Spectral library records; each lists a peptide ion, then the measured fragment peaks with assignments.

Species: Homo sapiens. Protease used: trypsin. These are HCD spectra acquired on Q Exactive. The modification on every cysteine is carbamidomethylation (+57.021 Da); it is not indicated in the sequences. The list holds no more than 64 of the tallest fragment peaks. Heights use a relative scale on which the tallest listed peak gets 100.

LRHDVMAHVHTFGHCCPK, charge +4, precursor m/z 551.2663
• 110.072 — 100 (imm. H),
• 120.081 — 16 (imm. F),
• 129.102 — 33 (y1-H2O),
• 133.043 — 13 (imm. C(cam)),
• 147.114 — 24 (y1),
• 185.165 — 66,
• 209.139 — 15 (int HV-CO),
• 213.159 — 32,
• 225.651 — 11,
• 226.155 — 18 (y2-H2O),
• 237.133 — 16 (int HV),
• 244.166 — 27 (y2),
• 251.149 — 12,
• 261.642 — 38 (b4(2+)),
• 311.177 — 28 (b5(2+)),
• 460.871 — 11,
• 467.249 — 14,
• 480.744 — 24 (b8(2+)),
• 494.758 — 14,
• 503.716 — 14 (y8(2+)),
• 522.276 — 61 (b4),
• 532.271 — 15,
• 537.945 — 15,
• 547.013 — 16 (precursor-NH3(4+)),
• 563.243 — 14 (y9-H2O(2+)),
• 564.231 — 37 (y4),
• 572.746 — 19,
• 584.807 — 16,
• 621.347 — 22 (b5),
• 654.290 — 12,
• 674.381 — 19,
• 690.311 — 17 (y11(2+)),
• 751.383 — 15 (b13(2+)),
• 751.872 — 13,
• 752.380 — 19 (b6),
• 758.298 — 20 (y6),
• 782.828 — 14 (y13-NH3(2+)),
• 823.420 — 26 (b7),
• 889.473 — 75,
• 905.384 — 14 (y7),
• 947.334 — 14,
• 1006.427 — 14 (y8),
• 1323.814 — 12,
• 1722.251 — 13,
• 2250.840 — 24
Match confidence: 99%